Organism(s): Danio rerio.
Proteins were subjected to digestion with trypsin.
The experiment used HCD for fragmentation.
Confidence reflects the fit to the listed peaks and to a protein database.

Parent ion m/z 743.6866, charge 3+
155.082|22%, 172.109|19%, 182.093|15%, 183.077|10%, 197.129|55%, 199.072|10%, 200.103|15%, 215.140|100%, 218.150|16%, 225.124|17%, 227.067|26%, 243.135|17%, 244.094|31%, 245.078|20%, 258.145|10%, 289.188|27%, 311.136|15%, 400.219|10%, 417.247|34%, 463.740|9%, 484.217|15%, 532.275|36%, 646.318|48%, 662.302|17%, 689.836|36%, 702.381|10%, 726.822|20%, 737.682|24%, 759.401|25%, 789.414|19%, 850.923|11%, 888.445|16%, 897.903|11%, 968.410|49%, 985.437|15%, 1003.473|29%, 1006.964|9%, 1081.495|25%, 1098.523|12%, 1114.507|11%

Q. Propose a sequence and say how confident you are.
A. QAQQERDELQDEINN[Deamidated]QAAK
Probability correct: 0.95
Competing matches: n/a

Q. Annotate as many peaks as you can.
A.
ion	m/z
a2	172.109
b2-H2O	182.093
b2-NH3	183.077
b2	200.103
int(EL-CO)	215.140
y2	218.150
int(EL-H2O)	225.124
int(DE-H2O)	227.067
int(EL)	243.135
int(QD)	244.094
int(DE)	245.078
y3	289.188
b3-NH3	311.136
y4-NH3	400.219
y4	417.247
b8-H2O^2	484.217
y5	532.275
y6	646.318
b11-H2O^2	662.302
b12-H2O^2	726.822
precursor-H2O^3	737.682
y7	759.401
y8	888.445
b15-H2O^2	897.903
b8-NH3	968.410
b8	985.437
y9	1003.473
y17-NH3^2	1006.964
b9-NH3	1081.495
b9	1098.523
y10-NH3	1114.507

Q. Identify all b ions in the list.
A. b2, b8 and b9.

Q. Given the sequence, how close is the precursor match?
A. Compared with the calculated m/z (743.6841), the error amounts to +3.3 ppm.

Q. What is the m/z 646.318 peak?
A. m/z 646.318 = y6; the last 6 residues (NNQAAK), charge 1+.

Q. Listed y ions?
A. y2, y3, y4, y5, y6, y7, y8 and y9.